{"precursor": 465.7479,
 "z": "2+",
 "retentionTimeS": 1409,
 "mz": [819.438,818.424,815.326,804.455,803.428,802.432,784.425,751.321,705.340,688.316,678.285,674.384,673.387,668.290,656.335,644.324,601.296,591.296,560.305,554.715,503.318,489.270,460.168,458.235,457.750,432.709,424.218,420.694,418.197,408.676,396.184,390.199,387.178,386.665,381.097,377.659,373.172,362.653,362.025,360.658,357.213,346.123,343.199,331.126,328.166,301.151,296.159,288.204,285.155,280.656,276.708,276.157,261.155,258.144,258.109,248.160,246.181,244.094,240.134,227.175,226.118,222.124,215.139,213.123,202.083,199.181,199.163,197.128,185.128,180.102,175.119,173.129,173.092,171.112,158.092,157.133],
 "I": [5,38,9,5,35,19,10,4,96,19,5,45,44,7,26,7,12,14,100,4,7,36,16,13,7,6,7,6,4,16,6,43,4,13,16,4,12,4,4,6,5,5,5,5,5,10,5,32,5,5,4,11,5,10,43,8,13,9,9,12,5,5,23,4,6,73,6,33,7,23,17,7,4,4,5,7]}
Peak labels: y2+ (276.157), y3+ (390.199), y4+ (489.270), y5+ (560.305), y5++ (280.656), y6+ (673.387), y7+ (802.432), b3+ (258.109), y2-H2O+ (258.144), y3-NH3+ (373.172), y7-H2O+ (784.425), b5-H2O+ (424.218), AVN internal (285.155)
Best hit: GAEIAVNEK
Confidence: high
Other possibilities: none in contention
PTMs: none
Precursor error: -0.6 ppm
Intensity explained: 30%
Source protein: 1,3 propanediol dehydrogenase (dhaT, O67218)
Observed mass: 929.481 Da
Stretches of unproven order: G1-A2, E8-K9

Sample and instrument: The origin of the sample is Aquifex aeolicus. The sample: strain: VF5; material: cells; medium: SME mineral medium with thiosulfate under H2/CO2; time: late exponential phase; extract: total protein extract (5% SDS), S-Trap digestion. Digestion of the proteins employed trypsin. Acquisition: HCD on Q Exactive.